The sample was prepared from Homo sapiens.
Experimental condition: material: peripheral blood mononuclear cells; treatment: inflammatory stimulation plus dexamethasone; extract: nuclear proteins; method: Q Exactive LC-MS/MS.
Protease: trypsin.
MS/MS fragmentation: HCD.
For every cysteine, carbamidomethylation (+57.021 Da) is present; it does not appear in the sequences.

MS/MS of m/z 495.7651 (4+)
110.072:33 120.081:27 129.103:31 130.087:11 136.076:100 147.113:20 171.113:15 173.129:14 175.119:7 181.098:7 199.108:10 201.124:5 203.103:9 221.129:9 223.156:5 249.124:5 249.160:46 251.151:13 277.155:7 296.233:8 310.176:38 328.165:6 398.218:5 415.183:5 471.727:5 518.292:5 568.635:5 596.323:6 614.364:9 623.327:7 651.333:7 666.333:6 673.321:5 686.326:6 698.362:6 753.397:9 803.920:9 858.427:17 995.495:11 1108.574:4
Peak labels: y1 +K 147.113; y2 +Y 310.176; y5 +TFD 673.321; y7 +GK 858.427; y8 +H 995.495; y9 +L 1108.574; y10^2+ +H 623.327; y12^2+ +FL 753.397; y13^2+ +T 803.920; y14^3+ +P 568.635; b2 +IY 277.155; y1-H2O 129.103; y1-NH3 130.087; a2 249.160; internal PT-CO 171.113; internal PT-H2O 181.098; internal PT 199.108; internal TF-CO 221.129; internal LH-CO 223.156; internal TF 249.124; internal LH 251.151; internal FLH 398.218; internal PTFLH 596.323; imm(H) 110.072; imm(F) 120.081; imm(Y) 136.076
Rank 1: IYPTFLHLHGKTFDYK
Conf.: near certain, 99%
Other contenders: none found
PTMs: none
Calculated mass: 1979.0305 Da
Precursor error: +0.4 ppm
Explained intensity: 82%
Taxon: Homo sapiens
Precursor neutral mass: 1979.031 Da